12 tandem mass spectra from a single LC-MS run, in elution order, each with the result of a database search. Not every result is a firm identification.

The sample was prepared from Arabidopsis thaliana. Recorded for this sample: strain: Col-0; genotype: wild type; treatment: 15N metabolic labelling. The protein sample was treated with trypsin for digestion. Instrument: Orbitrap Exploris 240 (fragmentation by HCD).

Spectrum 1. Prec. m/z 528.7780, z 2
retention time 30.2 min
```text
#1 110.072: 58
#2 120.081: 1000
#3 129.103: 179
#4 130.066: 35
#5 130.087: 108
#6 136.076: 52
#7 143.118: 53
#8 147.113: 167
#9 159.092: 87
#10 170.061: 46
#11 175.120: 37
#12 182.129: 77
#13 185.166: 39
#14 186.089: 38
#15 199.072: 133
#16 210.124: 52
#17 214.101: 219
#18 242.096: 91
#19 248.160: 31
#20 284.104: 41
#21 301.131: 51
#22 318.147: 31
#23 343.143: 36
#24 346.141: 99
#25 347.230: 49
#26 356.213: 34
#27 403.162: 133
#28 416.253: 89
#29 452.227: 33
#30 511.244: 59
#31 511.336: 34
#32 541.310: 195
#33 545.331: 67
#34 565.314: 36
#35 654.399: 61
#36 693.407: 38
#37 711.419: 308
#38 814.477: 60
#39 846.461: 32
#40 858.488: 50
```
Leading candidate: TN(-nh3)FGIGHSIK - 0.75; none of these - 0.25
Peak labels:
- immonium H, 110.072
- immonium F, 120.081
- y1-H2O, 129.103
- y1-NH3, 130.087
- y1, 147.113
- b2, 199.072
- a3, 318.147
- b3, 346.141
- y3, 347.230
- y7^2+, 356.213
- b4, 403.162
- y5, 541.310
- y6, 654.399
- y7-H2O, 693.407
- y7, 711.419
- y8, 858.488

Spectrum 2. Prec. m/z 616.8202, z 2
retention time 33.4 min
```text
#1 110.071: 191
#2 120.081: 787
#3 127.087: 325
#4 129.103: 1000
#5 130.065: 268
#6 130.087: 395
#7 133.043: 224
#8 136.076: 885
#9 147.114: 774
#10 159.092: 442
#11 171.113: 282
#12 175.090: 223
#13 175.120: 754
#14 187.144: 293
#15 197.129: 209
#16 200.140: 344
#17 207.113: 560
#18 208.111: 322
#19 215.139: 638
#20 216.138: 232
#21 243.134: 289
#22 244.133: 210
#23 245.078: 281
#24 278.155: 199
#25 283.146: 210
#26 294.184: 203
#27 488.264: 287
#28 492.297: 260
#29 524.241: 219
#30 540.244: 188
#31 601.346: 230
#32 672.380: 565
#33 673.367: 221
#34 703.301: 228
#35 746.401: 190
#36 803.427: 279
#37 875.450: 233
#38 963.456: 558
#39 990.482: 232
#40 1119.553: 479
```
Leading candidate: AMDELAIAGNAR with an M+1 precursor - 0.55; LDLPNGQNSFK - 0.15; none of these - 0.30
Another sequence also explains some of the peaks.
Peak labels, taking the likeliest candidate:
- a2, 175.090
- y1, 175.120
- y5, 488.264
- y6, 601.346
- y7, 672.380

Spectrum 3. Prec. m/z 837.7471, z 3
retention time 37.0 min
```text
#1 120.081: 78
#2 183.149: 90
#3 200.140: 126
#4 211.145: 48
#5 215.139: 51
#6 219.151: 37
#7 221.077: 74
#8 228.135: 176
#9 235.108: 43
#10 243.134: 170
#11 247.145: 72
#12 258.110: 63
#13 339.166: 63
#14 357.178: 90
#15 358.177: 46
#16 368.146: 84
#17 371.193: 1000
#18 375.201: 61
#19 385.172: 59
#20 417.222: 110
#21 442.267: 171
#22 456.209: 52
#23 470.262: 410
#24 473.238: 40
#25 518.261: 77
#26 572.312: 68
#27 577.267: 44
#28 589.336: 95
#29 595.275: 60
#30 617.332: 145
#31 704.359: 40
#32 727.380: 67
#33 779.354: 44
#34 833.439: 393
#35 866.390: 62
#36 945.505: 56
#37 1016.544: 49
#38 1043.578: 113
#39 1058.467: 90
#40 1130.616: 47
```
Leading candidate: TSDGLEPKDDPPESPLPSSSSALGK - 0.60; none of these - 0.40
Peak labels:
- y9^2+, 417.222
- b5-H2O, 456.209
- y15^2+, 727.380
- y9, 833.439
- y11, 1043.578
- b10, 1058.467
- y12, 1130.616

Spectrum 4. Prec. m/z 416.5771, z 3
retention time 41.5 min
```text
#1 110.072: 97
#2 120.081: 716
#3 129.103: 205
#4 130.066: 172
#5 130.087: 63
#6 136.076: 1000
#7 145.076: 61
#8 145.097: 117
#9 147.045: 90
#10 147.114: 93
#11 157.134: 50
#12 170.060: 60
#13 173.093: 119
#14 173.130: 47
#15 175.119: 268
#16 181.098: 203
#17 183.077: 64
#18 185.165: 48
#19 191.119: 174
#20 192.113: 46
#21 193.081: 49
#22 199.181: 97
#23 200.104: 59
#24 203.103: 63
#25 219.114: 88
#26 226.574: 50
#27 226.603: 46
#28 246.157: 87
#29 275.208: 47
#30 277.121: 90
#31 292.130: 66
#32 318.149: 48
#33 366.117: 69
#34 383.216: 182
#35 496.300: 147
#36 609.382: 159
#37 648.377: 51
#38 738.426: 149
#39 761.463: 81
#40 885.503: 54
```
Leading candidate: ATEALLEMLKK with an M+1 precursor - 0.90
Explained intensity: 14%
Peak labels:
- y1-H2O, 129.103
- y1-NH3, 130.087
- a2, 145.097
- y1, 147.114
- b2, 173.093
- y2, 275.208
- y5, 648.377
- y6, 761.463

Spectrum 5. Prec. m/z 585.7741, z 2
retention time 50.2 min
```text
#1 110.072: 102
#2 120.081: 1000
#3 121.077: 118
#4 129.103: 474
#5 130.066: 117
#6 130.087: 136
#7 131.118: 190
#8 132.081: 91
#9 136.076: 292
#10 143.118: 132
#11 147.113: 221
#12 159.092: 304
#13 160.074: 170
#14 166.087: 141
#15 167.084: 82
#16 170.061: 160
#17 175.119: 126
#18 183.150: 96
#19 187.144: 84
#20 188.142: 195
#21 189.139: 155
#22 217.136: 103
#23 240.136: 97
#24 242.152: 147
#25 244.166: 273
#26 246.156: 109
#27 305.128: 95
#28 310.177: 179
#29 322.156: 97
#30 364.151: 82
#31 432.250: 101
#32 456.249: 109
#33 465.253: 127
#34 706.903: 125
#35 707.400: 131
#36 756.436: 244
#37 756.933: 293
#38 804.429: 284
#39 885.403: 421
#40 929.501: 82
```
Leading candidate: DGIDW(diox)LEYK - 0.35; none of these - 0.65
Peak labels:
- y1-H2O, 129.103
- y1-NH3, 130.087
- immonium Y, 136.076
- y1, 147.113
- immonium W, 159.092
- y2, 310.177
- y6, 885.403

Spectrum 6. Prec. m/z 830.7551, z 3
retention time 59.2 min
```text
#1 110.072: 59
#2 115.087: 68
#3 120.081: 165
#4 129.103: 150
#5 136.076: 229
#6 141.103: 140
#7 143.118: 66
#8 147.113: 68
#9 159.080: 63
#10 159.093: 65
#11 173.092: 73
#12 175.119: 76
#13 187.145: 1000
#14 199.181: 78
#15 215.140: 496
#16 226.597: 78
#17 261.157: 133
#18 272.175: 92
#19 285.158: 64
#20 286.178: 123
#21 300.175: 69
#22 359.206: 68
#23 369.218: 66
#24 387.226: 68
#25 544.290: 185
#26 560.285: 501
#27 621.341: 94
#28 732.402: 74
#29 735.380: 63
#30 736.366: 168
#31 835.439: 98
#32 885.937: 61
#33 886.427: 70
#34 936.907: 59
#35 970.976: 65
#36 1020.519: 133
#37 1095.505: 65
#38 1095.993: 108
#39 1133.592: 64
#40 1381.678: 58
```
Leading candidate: TLATYGINAVC(cam)THLGC(cam)VVPW(ox)NK - 0.35; none of these - 0.65
Peak labels:
- immonium H, 110.072
- y1-H2O, 129.103
- immonium Y, 136.076
- y1, 147.113
- immonium W, 159.093
- int(AT), 173.092
- a2, 187.145
- b2, 215.140
- y2, 261.157
- int(GIN), 285.158
- b3, 286.178
- b4-H2O, 369.218
- b4, 387.226
- y4, 560.285
- y15^2+, 885.937
- y17^2+, 970.976

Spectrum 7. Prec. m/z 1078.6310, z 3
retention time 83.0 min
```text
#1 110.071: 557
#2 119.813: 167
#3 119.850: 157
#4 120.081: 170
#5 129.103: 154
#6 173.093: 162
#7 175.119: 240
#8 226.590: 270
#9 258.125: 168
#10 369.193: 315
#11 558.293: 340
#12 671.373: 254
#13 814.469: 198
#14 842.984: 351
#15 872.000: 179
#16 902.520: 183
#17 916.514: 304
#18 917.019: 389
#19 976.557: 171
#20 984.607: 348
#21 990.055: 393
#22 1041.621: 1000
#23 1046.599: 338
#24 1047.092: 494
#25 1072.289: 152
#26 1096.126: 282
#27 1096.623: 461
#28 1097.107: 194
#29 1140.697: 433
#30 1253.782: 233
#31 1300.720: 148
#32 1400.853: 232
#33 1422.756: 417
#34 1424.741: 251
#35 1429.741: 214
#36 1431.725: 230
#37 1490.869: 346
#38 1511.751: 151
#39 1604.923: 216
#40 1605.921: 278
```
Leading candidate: TAVNPLLRGVEVGLAHGFFLVGPFVKAGPLR with an M+2 precursor - 0.90
Explained intensity: 67%
Protein match: Photosystem I reaction center subunit XI, chloroplastic (PSAL, Q9SUI4)
Peak labels:
- immonium H, 110.071
- immonium F, 120.081
- b2, 173.093
- y1, 175.119
- b16^2+, 814.469
- b17^2+, 842.984
- b18^2+, 916.514
- b18^2+ M+1, 917.019
- y9, 984.607
- b19^2+, 990.055
- y10, 1041.621
- b20^2+, 1046.599
- b20^2+ M+1, 1047.092
- precursor-NH3^3+, 1072.289
- b21^2+, 1096.126
- b21^2+ M+1, 1096.623
- y21-H2O^2+, 1097.107
- y11, 1140.697
- y12, 1253.782
- y13, 1400.853
- b15, 1490.869
- y15, 1604.923
- y15 M+1, 1605.921

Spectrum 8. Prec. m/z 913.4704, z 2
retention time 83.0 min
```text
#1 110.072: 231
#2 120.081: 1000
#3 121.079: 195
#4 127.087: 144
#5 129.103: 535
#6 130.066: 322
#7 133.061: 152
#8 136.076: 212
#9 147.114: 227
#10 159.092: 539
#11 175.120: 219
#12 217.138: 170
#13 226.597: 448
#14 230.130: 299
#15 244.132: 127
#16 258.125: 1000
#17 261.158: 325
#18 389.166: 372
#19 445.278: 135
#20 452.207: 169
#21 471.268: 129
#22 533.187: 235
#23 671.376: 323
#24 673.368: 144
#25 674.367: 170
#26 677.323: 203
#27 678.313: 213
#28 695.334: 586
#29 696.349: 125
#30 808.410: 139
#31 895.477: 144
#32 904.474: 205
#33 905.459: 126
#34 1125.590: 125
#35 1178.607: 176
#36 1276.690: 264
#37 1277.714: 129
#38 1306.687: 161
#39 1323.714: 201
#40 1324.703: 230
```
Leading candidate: WAMLGAAGFIIPEALNK with an aluminium ion in place of three protons (+23.958 Da); the site is not settled - 0.90
Peak labels:
- immonium F, 120.081
- y1-H2O, 129.103
- y1, 147.114
- immonium W, 159.092
- a2, 230.130
- y2-NH3, 244.132
- b2, 258.125
- y2, 261.158
- b3, 389.166
- y4, 445.278
- y6-H2O, 677.323
- y6-NH3, 678.313
- y6, 695.334
- y7, 808.410
- precursor-H2O^2+, 904.474
- y10, 1125.590
- y11-H2O, 1178.607
- y13-H2O, 1306.687
- y13, 1324.703

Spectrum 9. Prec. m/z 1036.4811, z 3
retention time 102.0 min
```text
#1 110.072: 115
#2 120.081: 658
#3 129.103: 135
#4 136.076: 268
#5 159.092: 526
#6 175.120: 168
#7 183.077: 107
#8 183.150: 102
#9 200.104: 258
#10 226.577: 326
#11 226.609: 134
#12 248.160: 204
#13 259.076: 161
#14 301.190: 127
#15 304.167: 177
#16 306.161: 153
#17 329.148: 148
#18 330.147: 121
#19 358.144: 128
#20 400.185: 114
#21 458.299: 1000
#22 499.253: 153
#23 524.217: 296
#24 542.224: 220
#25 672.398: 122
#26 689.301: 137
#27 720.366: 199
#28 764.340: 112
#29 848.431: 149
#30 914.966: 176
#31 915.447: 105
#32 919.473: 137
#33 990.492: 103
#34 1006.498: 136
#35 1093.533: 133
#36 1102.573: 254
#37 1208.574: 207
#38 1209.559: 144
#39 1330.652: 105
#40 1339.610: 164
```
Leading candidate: QM(ox)VTTFGMSDIGPWSLMDSSAQSDVIMR with an M+1 precursor - 0.90
Explained intensity: 37%
Peak labels:
- immonium F, 120.081
- immonium W, 159.092
- y1, 175.120
- b2-NH3, 259.076
- y2, 306.161
- b3-NH3, 358.144
- y6, 720.366
- b7-NH3, 764.340
- y7, 848.431
- y8, 919.473
- y9, 1006.498
- y10, 1093.533
- y11, 1208.574
- y12, 1339.610

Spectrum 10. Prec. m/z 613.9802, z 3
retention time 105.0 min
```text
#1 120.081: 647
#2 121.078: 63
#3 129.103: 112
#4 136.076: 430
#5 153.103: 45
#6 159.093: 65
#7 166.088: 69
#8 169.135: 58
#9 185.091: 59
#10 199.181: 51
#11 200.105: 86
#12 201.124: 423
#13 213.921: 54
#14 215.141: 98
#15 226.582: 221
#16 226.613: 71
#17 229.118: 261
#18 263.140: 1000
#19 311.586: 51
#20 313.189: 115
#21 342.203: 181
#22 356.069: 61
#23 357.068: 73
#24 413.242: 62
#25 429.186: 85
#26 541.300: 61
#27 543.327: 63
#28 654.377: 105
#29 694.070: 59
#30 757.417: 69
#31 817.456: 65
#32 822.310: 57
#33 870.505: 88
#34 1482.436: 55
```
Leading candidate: DLLAQLYPSFAEGATPF - 0.99
Explained intensity: 70%
Peak labels:
- immonium F, 120.081
- immonium Y, 136.076
- y1, 166.088
- int(PS), 185.091
- int(AQ), 200.105
- a2, 201.124
- b2, 229.118
- y2, 263.140
- int(LAQ), 313.189
- b3, 342.203
- b4, 413.242
- b5, 541.300
- b6, 654.377
- b7, 817.456

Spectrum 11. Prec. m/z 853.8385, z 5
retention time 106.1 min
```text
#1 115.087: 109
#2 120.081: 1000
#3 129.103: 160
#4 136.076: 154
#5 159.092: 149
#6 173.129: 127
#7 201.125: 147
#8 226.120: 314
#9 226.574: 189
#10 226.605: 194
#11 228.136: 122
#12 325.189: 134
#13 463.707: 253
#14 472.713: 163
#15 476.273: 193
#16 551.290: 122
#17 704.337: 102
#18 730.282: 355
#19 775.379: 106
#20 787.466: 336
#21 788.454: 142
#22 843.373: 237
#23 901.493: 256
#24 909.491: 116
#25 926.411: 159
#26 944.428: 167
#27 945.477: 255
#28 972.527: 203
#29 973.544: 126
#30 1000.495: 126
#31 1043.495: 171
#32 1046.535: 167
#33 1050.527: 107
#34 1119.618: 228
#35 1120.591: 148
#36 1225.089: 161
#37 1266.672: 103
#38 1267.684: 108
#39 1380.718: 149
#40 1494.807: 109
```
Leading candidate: RN(-nh3)DTMELTVTDIEKLEQVFSDPQVLNFFANPTITVEK - 0.35; none of these - 0.65
Peak labels:
- immonium F, 120.081
- y1-H2O, 129.103
- int(TV-CO), 173.129
- int(TV), 201.125
- int(PQ), 226.120
- int(QV), 228.136
- int(PQV), 325.189
- b8-H2O^2+, 463.707
- b8^2+, 472.713
- y4, 476.273
- y10-H2O^2+, 551.290
- b6, 730.282
- y7, 787.466
- b7, 843.373
- y8, 901.493
- y16^2+, 909.491
- b8-H2O, 926.411
- b8, 944.428
- y9, 972.527
- b17^2+, 1000.495
- b9, 1043.495
- y10, 1119.618
- y11, 1266.672
- y11 M+1, 1267.684
- y12, 1380.718
- y26-H2O^2+, 1494.807

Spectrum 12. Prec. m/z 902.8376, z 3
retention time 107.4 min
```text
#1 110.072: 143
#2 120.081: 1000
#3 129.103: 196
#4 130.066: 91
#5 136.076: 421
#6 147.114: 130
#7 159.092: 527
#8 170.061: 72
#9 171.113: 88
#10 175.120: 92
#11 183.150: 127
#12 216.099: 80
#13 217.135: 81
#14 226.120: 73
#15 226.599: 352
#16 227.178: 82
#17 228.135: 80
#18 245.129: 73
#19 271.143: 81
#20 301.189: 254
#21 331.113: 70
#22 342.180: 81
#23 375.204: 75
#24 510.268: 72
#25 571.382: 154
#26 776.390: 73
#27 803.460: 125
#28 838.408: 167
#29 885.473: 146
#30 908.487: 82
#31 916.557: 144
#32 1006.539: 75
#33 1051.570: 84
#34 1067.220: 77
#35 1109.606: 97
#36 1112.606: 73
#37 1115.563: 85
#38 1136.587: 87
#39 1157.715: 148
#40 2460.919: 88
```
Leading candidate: GNVALSVLMTTC(cam)STIGAIIMTPLLTK with an M+1 precursor - 0.90
Explained intensity: 20%
Peak labels:
- y1-H2O, 129.103
- y1, 147.114
- b3, 271.143
- b4, 342.180
- y5, 571.382
- y7, 803.460
- b9, 885.473
- y8, 916.557
- y11, 1157.715